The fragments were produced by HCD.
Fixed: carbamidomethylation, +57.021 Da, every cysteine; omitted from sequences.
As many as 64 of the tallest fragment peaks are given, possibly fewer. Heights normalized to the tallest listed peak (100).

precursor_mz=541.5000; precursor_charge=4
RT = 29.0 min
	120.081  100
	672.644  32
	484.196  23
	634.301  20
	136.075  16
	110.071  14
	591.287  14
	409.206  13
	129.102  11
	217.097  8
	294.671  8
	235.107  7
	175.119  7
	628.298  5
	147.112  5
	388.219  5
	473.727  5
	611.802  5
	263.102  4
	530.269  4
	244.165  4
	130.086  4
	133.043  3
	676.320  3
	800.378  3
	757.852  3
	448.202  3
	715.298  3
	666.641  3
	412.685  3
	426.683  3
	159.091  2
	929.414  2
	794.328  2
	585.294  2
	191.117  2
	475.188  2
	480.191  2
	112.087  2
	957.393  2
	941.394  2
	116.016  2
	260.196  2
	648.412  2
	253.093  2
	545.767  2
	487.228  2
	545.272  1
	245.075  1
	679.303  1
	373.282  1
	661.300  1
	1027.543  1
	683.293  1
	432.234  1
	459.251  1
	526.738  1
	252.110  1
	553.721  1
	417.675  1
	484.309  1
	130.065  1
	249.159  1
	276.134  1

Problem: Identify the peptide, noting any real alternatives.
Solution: FDETRYEYLEGGDRWAR 90%

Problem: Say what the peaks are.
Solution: y1 at 175.119; y3 at 432.234; y4^2 at 294.671; y7^2 at 409.206; y8^2 at 473.727; y9^2 at 530.269; y10^2 at 611.802; y11^2 at 676.320; y12^2 at 757.852; y14^3 at 591.287; y15^3 at 634.301; y16^3 at 672.644; b2 at 263.102; b7 at 941.394; y7-NH3 at 800.378; y8-NH3 at 929.414; a2 at 235.107; int(DE) at 245.075; Imm-R-NH3 at 112.087; Imm-F at 120.081; Imm-Y at 136.075; Imm-W at 159.091

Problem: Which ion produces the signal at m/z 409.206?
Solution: It is y7^2 at m/z 409.206: the last 7 residues (GGDRWAR), charge 2+.

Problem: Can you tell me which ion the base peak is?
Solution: The peak at m/z 120.081 is the ion Imm-F, which here means the immonium ion of phenylalanine.

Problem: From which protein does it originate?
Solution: Hepatocyte growth factor activator serine protease (HGFAC, Q04756), residues 203 to 219.